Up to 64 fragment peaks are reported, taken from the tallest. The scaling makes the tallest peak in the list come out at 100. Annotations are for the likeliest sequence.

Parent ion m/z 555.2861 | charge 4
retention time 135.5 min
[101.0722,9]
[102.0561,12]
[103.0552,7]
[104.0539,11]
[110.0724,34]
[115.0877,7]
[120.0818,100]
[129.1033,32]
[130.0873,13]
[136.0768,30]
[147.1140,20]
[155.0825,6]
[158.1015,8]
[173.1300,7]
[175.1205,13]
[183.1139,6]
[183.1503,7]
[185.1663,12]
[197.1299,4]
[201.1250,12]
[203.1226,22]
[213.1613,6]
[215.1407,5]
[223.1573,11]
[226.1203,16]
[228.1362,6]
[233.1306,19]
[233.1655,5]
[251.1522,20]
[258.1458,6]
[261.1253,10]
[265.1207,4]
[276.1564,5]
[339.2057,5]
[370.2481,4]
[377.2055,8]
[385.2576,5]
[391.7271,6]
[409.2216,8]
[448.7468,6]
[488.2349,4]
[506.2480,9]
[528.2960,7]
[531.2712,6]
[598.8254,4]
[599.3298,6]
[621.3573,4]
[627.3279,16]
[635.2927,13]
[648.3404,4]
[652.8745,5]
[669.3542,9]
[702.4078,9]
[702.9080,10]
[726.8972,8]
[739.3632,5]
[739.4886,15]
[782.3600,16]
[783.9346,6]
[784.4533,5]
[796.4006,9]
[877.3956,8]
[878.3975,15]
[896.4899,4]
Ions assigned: 147.1140 is y1, 276.1564 is y2, 377.2055 is y3, 506.2480 is y4, 635.2927 is y5, 782.3600 is y6, 796.4006 is y13^2, 531.2712 is y13^3, 251.1522 is b2, 409.2216 is b4, 627.3279 is b6, 669.3542 is b12^2, 129.1033 is y1-H2O, 130.0873 is y1-NH3, 258.1458 is y2-H2O, 488.2349 is y4-H2O, 739.3632 is y12-NH3^2, 223.1573 is a2, 599.3298 is a6, 197.1299 is int LT-H2O, 215.1407 is int LT, 226.1203 is int PQ, 339.2057 is int PQI, 370.2481 is int QIK, 101.0722 is immonium Q, 102.0561 is immonium E, 110.0724 is immonium H, 120.0818 is immonium F
Proposed peptide: HLTGFAPQIKDEVFEETEK, probability 99%
PTMs: none | Chemical formula: C100H152N24O33 | Calculated mass: 2217.0954 Da | Precursor error: +9.0 ppm | Cleavages seen: 10 of 18 | From protein: Dynamin-binding protein (DNMBP, Q6XZF7) | Residues the ladder does not order: H1-L2, T3-G4, F5-A6, P7-E12

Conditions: Sample source (organism): Homo sapiens. Conditions of this sample: material: cell line; strain: IOSE397. Proteins were proteolysed with trypsin. Fragmentation technique: HCD.